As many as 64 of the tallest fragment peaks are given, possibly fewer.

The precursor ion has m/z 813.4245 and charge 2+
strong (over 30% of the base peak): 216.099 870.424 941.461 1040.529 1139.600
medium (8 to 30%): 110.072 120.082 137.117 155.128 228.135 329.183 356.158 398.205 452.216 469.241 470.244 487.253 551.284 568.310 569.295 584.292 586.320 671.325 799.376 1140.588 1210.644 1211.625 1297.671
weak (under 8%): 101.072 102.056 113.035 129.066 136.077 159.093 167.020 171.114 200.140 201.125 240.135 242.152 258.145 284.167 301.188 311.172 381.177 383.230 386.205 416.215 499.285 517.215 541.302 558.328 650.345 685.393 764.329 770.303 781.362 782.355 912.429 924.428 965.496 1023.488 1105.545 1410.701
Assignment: TNLSAVVAAQSNWEK[+8.0142]
Conf.: almost certain
Elemental formula: C64[13C]6H112N18[15N]2O24
Theoretical neutral mass: 1624.8300 Da
Precursor error: +2.7 ppm
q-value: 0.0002
Protein match: Signal recognition particle subunit SRP72 (SRP72, O76094)
Protein positions: 149-163
Organism: Homo sapiens
Order not fixed by the main ion series: T1-N2
Fragment annotation: 216.099 = b(2), 1040.529 = y(9), 941.461 = y(8), 1139.600 = y(10), 870.424 = y(7), 1297.671 = y(12), 329.183 = b(3), 1210.644 = y(11), 671.325 = y(5), 470.244 = y(3), 586.320 = b(6), 487.253 = b(5), 469.241 = b(5)-H2O, 568.310 = b(6)-H2O, 799.376 = y(6), 584.292 = y(4), 155.128 = y(1), 228.135 = int(NL), 569.295 = b(6)-NH3, 398.205 = b(4)-H2O, 137.117 = y(1)-H2O, 171.114 = int(AV), 101.072 = Q immonium, 200.140 = int(NL-CO), 159.093 = W immonium, 201.125 = int(LS), 924.428 = y(8)-NH3, 242.152 = int(VAA), 301.188 = a(3), 240.135 = int(SAV-H2O), 416.215 = b(4), 1023.488 = y(9)-NH3, 782.355 = y(6)-NH3, 284.167 = y(2), 685.393 = b(7), 102.056 = E immonium, 311.172 = b(3)-H2O, 558.328 = a(6), 386.205 = int(NLSA), 258.145 = int(SAV)

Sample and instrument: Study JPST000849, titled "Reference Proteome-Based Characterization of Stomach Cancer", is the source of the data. The sample was sourced from Homo sapiens. Conditions of this sample: strain: SNU-16; material: cells; health: stomach cancer; fraction: fraction 6. Enzyme used for proteolysis: trypsin. Acquisition details: instrument Q Exactive, fragmentation HCD.